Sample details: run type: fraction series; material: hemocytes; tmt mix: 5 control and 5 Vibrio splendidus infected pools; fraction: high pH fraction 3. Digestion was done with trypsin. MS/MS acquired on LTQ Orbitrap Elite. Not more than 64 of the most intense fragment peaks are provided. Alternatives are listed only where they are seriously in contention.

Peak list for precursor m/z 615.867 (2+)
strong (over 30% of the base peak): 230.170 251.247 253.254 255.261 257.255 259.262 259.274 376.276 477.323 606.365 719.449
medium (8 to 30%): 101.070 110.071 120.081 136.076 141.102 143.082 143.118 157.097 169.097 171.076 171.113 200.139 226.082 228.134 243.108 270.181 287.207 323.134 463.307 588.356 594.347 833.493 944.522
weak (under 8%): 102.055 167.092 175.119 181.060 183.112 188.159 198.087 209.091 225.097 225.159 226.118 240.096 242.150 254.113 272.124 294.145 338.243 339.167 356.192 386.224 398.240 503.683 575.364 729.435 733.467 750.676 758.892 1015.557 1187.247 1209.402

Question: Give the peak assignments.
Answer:
ion	m/z
y1 +K[TMT6plex]	376.276
y2 +T	477.323
y3 +E	606.365
y4 +I	719.449
y5 +N	833.493
b2 +VG	157.097
b3 +L	270.181
b4 +Q	398.240
y3-H2O	588.356
y6-NH3	944.522
int(LQN)	356.192
Q immonium	101.070
E immonium	102.055
tag ion	230.170

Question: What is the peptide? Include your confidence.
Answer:
1. VGLQNIETK[TMT6plex]	99%